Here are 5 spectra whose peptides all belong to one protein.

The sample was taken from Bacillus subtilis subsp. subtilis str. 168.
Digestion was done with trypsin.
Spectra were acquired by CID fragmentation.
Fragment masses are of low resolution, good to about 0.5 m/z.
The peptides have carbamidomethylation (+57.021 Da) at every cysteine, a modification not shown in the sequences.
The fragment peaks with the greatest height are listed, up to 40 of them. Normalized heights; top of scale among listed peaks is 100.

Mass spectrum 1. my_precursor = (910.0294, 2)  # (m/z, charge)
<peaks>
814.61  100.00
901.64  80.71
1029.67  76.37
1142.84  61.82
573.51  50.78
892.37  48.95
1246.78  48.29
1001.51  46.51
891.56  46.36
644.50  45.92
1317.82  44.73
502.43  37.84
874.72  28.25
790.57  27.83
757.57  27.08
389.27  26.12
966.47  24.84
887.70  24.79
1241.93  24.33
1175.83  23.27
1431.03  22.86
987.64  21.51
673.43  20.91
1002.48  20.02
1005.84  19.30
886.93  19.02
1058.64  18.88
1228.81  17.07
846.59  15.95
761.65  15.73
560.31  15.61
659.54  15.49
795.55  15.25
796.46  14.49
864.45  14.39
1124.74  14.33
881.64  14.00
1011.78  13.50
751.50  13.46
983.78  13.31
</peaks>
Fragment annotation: 389.27 y3, 502.43 y4, 560.31 b5-H2O, 573.51 y5, 644.50 y6, 659.54 b6-H2O, 751.50 y14-H2O++, 757.57 y7, 790.57 b7, 814.61 y8, 901.64 y9, 987.64 b9-H2O, 1011.78 y10-H2O, 1029.67 y10, 1124.74 y11-H2O, 1142.84 y11, 1175.83 b11, 1228.81 b12-H2O, 1241.93 y12, 1246.78 b12, 1317.82 b13, 1431.03 b14
Leading candidate: VSLFMVLQSGLAALLTR, 99%

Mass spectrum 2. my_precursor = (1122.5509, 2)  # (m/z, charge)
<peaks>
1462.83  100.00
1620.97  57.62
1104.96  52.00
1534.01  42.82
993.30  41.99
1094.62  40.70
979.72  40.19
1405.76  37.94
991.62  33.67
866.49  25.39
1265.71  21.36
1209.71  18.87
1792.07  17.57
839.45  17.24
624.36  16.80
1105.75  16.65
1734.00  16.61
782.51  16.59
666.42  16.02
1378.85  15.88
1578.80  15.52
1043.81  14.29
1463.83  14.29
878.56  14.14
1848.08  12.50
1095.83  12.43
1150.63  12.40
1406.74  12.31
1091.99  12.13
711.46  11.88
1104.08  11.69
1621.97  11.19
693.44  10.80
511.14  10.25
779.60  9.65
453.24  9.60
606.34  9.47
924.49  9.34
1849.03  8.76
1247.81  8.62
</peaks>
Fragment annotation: 453.24 y3, 511.14 b5, 606.34 b6-H2O, 624.36 b6, 666.42 y5, 693.44 b7-H2O, 711.46 b7, 779.60 y6, 782.51 b8, 839.45 b9, 866.49 y7, 924.49 y17++, 979.72 y8, 993.30 y18++, 1043.81 y19++, 1094.62 y9, 1150.63 b12, 1209.71 y10, 1247.81 b13-H2O, 1265.71 b13, 1378.85 b14, 1405.76 y12, 1406.74 y12 isotope, 1462.83 y13, 1463.83 y13 isotope, 1534.01 y14, 1578.80 b16, 1620.97 y15, 1621.97 y15 isotope, 1734.00 y16, 1792.07 b18, 1848.08 y17, 1849.03 y17 isotope
Leading candidate: GTTHNLSAGPVDDLSINVYDR, 99%

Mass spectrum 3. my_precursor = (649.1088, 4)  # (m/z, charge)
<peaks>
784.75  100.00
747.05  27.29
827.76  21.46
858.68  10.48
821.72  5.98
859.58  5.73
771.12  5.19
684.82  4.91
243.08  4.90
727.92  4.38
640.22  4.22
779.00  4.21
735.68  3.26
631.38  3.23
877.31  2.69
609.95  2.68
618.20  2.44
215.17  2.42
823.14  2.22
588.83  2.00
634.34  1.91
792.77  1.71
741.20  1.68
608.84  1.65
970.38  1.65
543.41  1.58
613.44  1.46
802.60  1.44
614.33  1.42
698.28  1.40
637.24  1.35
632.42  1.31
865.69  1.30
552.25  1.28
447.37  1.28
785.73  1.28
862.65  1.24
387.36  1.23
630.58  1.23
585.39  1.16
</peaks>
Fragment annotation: 215.17 a2, 243.08 b2, 609.95 y11++, 618.20 b17+++, 735.68 y13++, 747.05 y21+++, 771.12 y14++, 784.75 y22+++, 827.76 y15++ or y23+++, 877.31 y16++
Leading candidate: IELGEIDAVLANHPHIEQAAVVVR, 99%

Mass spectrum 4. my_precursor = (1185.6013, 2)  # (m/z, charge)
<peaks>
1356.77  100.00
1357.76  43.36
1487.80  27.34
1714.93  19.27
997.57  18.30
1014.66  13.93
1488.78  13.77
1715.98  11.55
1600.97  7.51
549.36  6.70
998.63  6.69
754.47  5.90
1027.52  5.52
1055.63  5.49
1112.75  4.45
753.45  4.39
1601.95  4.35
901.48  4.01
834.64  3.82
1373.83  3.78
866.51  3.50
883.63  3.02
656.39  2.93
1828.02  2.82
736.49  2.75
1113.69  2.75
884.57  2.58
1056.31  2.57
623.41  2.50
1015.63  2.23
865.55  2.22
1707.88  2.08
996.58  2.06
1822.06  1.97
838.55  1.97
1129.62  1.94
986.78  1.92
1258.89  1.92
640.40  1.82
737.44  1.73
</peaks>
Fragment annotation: 549.36 y5, 656.39 b6, 753.45 b7-NH3, 834.64 y8, 865.55 b8-H2O, 866.51 b8-NH3, 883.63 b8, 996.58 b9-H2O, 997.57 y9 or b9-NH3, 1014.66 b9, 1015.63 b9 isotope, 1055.63 y19++, 1112.75 y10, 1113.69 y10 isotope, 1258.89 b11, 1356.77 y12, 1357.76 y12 isotope, 1373.83 b12, 1487.80 y13, 1488.78 y13 isotope, 1600.97 y14, 1601.95 y14 isotope, 1714.93 y15, 1715.98 y15 isotope, 1822.06 b16, 1828.02 y16
Leading candidate: LFGPQINLMPFDYGLDFAGVR, 99%

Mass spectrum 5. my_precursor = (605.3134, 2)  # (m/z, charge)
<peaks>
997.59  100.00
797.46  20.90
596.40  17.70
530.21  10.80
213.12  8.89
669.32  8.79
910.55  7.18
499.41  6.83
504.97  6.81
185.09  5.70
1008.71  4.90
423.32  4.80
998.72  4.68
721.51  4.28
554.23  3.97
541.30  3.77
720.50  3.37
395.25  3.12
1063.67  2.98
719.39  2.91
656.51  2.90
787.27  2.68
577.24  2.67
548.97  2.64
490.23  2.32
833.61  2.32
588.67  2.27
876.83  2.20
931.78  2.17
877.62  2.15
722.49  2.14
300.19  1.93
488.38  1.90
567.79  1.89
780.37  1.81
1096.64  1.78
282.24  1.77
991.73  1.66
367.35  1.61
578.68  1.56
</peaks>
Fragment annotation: 185.09 a2, 213.12 b2, 282.24 b3-H2O, 395.25 b4-H2O, 423.32 y3, 499.41 y8++, 541.30 b5, 548.97 y9++, 554.23 y4, 596.40 precursor-H2O++, 656.51 b6, 669.32 y5, 797.46 y6, 910.55 y7, 997.59 y8, 998.72 y8 isotope, 1063.67 b9
Leading candidate: LVSLQDMFEK, 99%

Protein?
Dimodular nonribosomal peptide synthase (dhbF, P45745).